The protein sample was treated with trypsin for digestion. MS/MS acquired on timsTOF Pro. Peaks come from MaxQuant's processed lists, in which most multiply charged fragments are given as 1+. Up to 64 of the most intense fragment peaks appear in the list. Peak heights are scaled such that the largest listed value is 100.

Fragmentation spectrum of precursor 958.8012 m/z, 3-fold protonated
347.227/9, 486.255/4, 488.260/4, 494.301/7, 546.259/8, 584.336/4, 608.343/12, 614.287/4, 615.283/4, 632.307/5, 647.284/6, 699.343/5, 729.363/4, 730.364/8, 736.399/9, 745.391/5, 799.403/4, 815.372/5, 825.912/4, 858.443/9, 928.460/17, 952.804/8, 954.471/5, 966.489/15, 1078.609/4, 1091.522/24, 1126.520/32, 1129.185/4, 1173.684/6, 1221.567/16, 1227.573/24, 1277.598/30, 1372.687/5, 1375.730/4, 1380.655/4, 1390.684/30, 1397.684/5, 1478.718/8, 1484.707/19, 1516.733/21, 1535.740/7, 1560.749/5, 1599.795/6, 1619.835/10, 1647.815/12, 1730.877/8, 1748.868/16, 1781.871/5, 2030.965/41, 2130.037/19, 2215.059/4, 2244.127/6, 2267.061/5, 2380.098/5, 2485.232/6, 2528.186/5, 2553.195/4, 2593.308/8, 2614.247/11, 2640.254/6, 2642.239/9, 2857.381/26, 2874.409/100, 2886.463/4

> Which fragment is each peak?
347.23  y3
494.30  y4
546.26  b10(2+)
608.34  y5
614.29  y10(2+)
647.28  b6
699.34  y12(2+)
730.36  b13-H2O(2+)
736.40  y6
799.40  y14(2+)
815.37  b8
928.46  b9
952.80  precursor-H2O(3+)
966.49  y8
1091.52  b10
1126.52  y9
1227.57  y10
1277.60  b11
1372.69  b12-H2O
1380.66  y12-NH3
1390.68  b12
1397.68  y12
1484.71  y13
1516.73  b14-H2O
1619.84  a15
1647.82  b15
1730.88  b16-H2O
1748.87  b16
2267.06  b20
2528.19  b22

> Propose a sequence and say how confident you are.
AETGKC(+57.02)PALYWLSGLTC(+57.02)TEQNFISK, 99%

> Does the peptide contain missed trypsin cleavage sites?
1, located after K5.

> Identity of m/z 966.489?
Peak m/z 966.489 -> y8: the last 8 residues (TEQNFISK), charge 1+.